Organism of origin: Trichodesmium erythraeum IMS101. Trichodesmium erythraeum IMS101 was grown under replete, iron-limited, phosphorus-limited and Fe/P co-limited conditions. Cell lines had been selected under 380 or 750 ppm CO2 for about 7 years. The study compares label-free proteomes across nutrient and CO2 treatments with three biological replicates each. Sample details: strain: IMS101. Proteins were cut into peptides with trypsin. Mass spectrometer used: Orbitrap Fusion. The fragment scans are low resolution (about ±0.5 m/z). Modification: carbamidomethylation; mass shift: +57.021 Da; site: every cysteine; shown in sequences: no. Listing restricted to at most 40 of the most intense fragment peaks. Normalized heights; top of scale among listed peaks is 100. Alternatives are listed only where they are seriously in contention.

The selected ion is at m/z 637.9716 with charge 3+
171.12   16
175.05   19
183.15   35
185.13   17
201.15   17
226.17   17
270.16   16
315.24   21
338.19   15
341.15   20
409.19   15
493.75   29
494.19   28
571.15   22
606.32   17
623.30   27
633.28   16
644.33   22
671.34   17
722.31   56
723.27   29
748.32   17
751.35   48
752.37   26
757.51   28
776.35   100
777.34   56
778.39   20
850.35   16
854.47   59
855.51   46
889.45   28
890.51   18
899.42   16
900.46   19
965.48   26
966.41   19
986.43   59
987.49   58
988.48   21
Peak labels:
175.05 → y(1)
338.19 → y(2)
409.19 → y(3)
751.35 → y(6)
850.35 → y(7)
965.48 → y(8)
623.30 → b(5)
722.31 → b(6)
723.27 → b(6) iso1
966.41 → y(8) iso1
Suggested sequence: CDHPLVPQDVDNIAYR - secure, 99%
PTMs: only the fixed ones | Molecular formula: C82H126N24O27S | Theoretical neutral mass: 1910.8945 Da | Error: -0.8 ppm | Bond coverage: 8 of 15 | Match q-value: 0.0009 | Protein's organism: Trichodesmium erythraeum | Order taken from the database: C1-L5, P7-Q8, D11-I13